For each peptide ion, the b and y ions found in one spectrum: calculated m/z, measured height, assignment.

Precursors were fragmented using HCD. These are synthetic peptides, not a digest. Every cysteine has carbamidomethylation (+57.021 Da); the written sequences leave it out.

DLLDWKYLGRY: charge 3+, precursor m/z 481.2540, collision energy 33
<pre>
> m/z 671.351 intensité 100 [y5]
> m/z 607.322 intensité 41 [y9^2]
> m/z 508.288 intensité 38 [y4]
> m/z 493.266 intensité 33 [y7^2]
> m/z 799.446 intensité 32 [y6]
> m/z 229.118 intensité 27 [b2]
> m/z 550.780 intensité 26 [y8^2]
> m/z 395.204 intensité 22 [y3]
> m/z 400.227 intensité 12 [y6^2]
> m/z 985.525 intensité 8 [y7]
> m/z 1100.552 intensité 4 [y8]
> m/z 182.081 intensité 3 [y1]
> m/z 342.202 intensité 2 [b3]
> m/z 457.229 intensité 2 [b4]
> m/z 663.864 intensité 1 [y10^2]
> m/z 934.467 intensité 1 [b7]
</pre>

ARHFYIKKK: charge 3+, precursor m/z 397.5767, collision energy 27
<pre>
> m/z 365.204 intensité 100 [b3]
> m/z 512.273 intensité 49 [b4]
> m/z 338.172 intensité 43 [b5^2]
> m/z 516.387 intensité 42 [y4]
> m/z 675.336 intensité 37 [b5]
> m/z 147.113 intensité 33 [y1]
> m/z 788.420 intensité 30 [b6]
> m/z 522.809 intensité 29 [b8^2]
> m/z 403.303 intensité 26 [y3]
> m/z 183.106 intensité 25 [b3^2]
> m/z 275.208 intensité 25 [y2]
> m/z 679.450 intensité 24 [y5]
> m/z 916.515 intensité 24 [b7]
> m/z 228.146 intensité 19 [b2]
</pre>

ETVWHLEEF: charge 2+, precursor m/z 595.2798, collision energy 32
<pre>
> m/z 166.086 intensité 100 [y1]
> m/z 860.394 intensité 19 [y6]
> m/z 674.314 intensité 18 [y5]
> m/z 895.431 intensité 17 [b7]
> m/z 766.388 intensité 14 [b6]
> m/z 653.304 intensité 12 [b5]
> m/z 1024.473 intensité 11 [b8]
> m/z 959.462 intensité 10 [y7]
> m/z 231.098 intensité 7 [b2]
> m/z 295.129 intensité 5 [y2]
> m/z 1060.510 intensité 3 [y8]
> m/z 330.166 intensité 2 [b3]
</pre>

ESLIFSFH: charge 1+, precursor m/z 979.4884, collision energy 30
<pre>
> m/z 156.077 intensité 100 [y1]
> m/z 390.177 intensité 59 [y3]
> m/z 537.246 intensité 57 [y4]
> m/z 303.145 intensité 55 [y2]
> m/z 330.166 intensité 46 [b3]
> m/z 443.250 intensité 23 [b4]
> m/z 650.330 intensité 16 [y5]
> m/z 217.082 intensité 10 [b2]
> m/z 590.318 intensité 6 [b5]
> m/z 677.350 intensité 5 [b6]
</pre>